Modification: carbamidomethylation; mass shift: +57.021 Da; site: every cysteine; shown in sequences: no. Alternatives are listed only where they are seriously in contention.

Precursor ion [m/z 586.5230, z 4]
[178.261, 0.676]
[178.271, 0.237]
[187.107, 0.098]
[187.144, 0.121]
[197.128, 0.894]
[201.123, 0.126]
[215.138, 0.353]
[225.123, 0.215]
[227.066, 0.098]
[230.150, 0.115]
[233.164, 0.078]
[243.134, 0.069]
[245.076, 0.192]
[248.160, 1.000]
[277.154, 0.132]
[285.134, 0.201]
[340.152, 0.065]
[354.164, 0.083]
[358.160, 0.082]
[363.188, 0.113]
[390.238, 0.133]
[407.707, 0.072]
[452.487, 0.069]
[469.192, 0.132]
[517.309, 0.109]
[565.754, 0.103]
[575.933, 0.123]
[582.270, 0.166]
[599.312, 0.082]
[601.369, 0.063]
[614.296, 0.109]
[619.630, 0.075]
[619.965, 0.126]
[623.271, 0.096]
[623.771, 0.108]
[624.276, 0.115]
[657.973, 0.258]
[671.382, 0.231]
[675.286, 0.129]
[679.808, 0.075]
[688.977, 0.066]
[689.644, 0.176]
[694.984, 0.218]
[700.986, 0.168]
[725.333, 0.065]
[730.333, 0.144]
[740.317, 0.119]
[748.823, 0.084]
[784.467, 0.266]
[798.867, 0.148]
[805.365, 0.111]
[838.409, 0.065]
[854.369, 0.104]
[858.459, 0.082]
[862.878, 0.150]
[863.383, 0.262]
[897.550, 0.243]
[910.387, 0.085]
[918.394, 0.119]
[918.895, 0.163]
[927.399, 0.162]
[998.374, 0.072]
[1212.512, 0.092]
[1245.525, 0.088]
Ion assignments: 215.138 a2 | 225.123 b2-H2O | 230.150 y2-H2O | 243.134 b2 | 248.160 y2 | 340.152 internal LED-H2O | 354.164 b3-H2O | 358.160 internal LED | 363.188 y3 | 407.707 y7²⁺ | 469.192 b4-H2O | 565.754 y10²⁺ | 582.270 prec-NH3⁴⁺ | 599.312 y5 | 619.630 y16³⁺ | 619.965 y16³⁺ 13C | 623.271 y11²⁺ | 623.771 y11²⁺ 13C | 624.276 y11²⁺ 13C2 | 657.973 y17³⁺ | 679.808 y12²⁺ | 700.986 y18³⁺ | 730.333 y13²⁺ | 798.867 y14²⁺ | 863.383 y15-H2O²⁺ | 1245.525 y11
Proposed sequence: ELEDLFHTIDSDNTNHVDTK
Probability: 99%
Modified residues: none
Elemental formula: C99H151N27O39
Precursor mass error: -1.4 ppm
Intensity explained: 41%
Cleavages seen: 12 of 19
Protein match: N-terminal EF-hand calcium-binding protein 2 (NECAB2, A0A2I3LJM5)
Location: 98-117
Residues the ladder does not order: E1-L2, L5-F6, S11-N13, T14-N15, H16-V17, T19-K20
Likely also present: LYLINSPVVR (2+, m/z 587.35): 277.154 b2 | 390.238 b3 | 671.382 y6 | 784.467 y7 | 897.550 y8

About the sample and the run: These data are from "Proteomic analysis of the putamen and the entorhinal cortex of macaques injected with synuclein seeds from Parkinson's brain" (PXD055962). Experimental condition: organism: Papio (baboon). The peptides come from proteins digested with trypsin. Run on Orbitrap Fusion Lumos, fragmented with HCD.